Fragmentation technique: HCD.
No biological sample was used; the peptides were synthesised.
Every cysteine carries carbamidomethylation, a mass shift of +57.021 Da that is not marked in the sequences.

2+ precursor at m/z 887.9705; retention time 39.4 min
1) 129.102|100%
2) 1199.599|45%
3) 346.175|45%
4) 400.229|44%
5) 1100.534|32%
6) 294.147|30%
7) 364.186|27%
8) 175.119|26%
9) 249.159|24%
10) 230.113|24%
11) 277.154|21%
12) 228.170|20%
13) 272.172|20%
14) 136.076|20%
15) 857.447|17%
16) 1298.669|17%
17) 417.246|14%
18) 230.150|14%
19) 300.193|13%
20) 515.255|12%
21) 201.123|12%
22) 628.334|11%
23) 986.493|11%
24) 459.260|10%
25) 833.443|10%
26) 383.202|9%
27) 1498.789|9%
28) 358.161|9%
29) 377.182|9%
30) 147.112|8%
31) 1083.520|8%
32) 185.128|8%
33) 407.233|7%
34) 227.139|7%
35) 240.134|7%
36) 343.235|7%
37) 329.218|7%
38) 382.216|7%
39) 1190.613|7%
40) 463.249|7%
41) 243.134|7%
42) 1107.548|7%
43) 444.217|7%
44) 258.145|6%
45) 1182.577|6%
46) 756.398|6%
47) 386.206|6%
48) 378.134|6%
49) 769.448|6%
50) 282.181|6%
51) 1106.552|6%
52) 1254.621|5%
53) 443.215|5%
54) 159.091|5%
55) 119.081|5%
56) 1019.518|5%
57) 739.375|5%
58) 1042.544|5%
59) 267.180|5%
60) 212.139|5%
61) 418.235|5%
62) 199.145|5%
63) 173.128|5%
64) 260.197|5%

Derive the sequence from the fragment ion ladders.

The precursor at m/z 887.9705 with charge 2+ has a neutral mass of 1773.926 Da.

In the y series, reading runs from the C-terminus and begins at water plus a proton (19.018):
y1 175.119: +156.101 = R
y2 272.172: +97.053 = P
y3 400.229: +128.057 = Q
y4 515.255: +115.026 = D
y5 628.334: +113.079 = L/I
y6 756.398: +128.064 = Q
y7 857.447: +101.049 = T
y8 986.493: +129.046 = E
y9 1100.534: +114.041 = N
y10 1199.599: +99.065 = V
y11 1298.669: +99.070 = V
y13 1498.789: +200.120 = a gap consistent with L/I + S, or T + V
Gap between the last y ion and the whole peptide (MH+): 276.14 = a gap consistent with L/I + Y

b series, reading in from the N-terminus, initial value a proton (1.007):
b2 277.154: +276.147 = a gap consistent with L/I + Y
b3 364.186: +87.032 = S

b 364.186 plus y 1298.669 differs from the neutral mass plus two protons by 113.09 = L/I

Putting the steps together: (276.147 Da)SLVVNETQLDQPR. This is not a full sequence. L stands for leucine or isoleucine, which have the same mass.

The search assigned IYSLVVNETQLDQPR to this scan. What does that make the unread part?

276.147 Da is IY, whose residues add up to 276.147.
Total: 1773.926 Da calculated, 1773.926 Da from the precursor.

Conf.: very high
Peak annotations: y1 175.119, y2 272.172, y3 400.229, y4 515.255, y5 628.334, y6 756.398, y7 857.447, y8 986.493, y9 1100.534, y10 1199.599, y11 1298.669, y13 1498.789, b2 277.154, b3 364.186, y3-H2O 382.216, y3-NH3 383.202, y6-NH3 739.375, y10-NH3 1182.577, b3-H2O 346.175, b4-H2O 459.260, a2 249.159, int SL-CO 173.128, int VV 199.145, int SL 201.123, int TQ 230.113, int SLV-H2O 282.181, int SLV 300.193, imm Y 136.076